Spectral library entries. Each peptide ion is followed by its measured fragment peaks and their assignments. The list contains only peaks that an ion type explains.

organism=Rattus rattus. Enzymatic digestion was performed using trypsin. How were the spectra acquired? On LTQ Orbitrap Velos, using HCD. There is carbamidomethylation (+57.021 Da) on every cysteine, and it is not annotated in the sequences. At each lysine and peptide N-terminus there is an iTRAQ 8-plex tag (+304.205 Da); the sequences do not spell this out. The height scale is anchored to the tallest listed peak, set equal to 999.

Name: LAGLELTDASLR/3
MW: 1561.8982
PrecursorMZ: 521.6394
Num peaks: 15
102.055 277 imm. E
158.092 226 y1-NH3
175.119 725 y1
305.209 187 tag ion
390.298 153 a1
418.293 674 b1
446.272 901 y4
489.333 364 b2
546.352 999 b3
561.300 441 y5
631.443 150 a4
659.438 200 b4
662.346 452 y6
775.420 161 y7
788.481 315 b5
Probability correct: 99%